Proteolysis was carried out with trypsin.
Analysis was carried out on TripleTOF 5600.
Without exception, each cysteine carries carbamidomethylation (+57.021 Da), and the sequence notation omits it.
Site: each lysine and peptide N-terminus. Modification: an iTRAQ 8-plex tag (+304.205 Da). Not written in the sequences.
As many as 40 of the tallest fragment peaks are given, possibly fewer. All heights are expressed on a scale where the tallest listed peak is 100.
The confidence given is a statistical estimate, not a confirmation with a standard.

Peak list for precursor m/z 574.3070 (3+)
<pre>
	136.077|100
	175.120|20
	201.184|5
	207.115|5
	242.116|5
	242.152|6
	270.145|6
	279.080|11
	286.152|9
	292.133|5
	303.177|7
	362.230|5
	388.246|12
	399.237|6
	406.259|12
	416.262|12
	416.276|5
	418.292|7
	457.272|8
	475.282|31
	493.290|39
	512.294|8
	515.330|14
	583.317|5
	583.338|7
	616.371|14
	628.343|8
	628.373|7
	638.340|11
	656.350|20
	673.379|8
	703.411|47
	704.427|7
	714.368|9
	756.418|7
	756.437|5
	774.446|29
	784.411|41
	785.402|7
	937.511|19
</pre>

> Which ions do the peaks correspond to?
175.120 -> y(1) +R, 303.177 -> y(2) +Q, 416.262 -> y(3) +L, 515.330 -> y(4) +V, 616.371 -> y(5) +T, 703.411 -> y(6) +S, 774.446 -> y(7) +A, 937.511 -> y(8) +Y, 406.259 -> b(1) +T, 493.290 -> b(2) +S, 656.350 -> b(3) +Y, 784.411 -> b(4) +Q, 286.152 -> y(2)-NH3, 399.237 -> y(3)-NH3, 756.437 -> y(7)-H2O, 475.282 -> b(2)-H2O, 638.340 -> b(3)-H2O, 756.418 -> a(4), 242.152 -> int LQ, 136.077 -> Y immonium

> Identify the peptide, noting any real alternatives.
TSYQYASTVLQR
Conf.: 0.99

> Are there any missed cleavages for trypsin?
None present.

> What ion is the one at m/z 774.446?
That peak, m/z 774.446, is y(7): the last 7 residues (ASTVLQR), charge 1+.